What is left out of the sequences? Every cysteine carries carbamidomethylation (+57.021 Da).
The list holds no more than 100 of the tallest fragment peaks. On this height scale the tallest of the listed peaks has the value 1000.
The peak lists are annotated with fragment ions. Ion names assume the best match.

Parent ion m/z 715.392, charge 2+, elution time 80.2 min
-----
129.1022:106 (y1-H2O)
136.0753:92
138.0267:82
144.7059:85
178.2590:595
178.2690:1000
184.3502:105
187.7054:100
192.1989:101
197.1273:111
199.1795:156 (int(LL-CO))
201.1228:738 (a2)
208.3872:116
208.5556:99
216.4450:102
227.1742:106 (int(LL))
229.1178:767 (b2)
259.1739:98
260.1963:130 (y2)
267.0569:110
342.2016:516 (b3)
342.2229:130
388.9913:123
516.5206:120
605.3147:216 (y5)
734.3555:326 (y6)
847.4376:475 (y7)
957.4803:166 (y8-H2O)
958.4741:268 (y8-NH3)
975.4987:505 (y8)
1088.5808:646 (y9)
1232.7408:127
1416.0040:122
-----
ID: DLLLQLEDETLK
Certainty: very strong
Mods: none; Theoretical neutral mass: 1428.7712 Da; Matched intensity: 60%; Protein: Amyloid beta protein binding family B member 1 (APBB1, A0A096MYA7); Position in protein: 420-431; Measured neutral mass: 1428.769 Da

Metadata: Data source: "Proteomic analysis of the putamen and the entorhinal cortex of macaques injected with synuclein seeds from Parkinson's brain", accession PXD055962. Sample details: organism: Papio (baboon). The proteins underwent trypsin digestion. The instrument in this experiment was Orbitrap Fusion Lumos; ions were fragmented by HCD.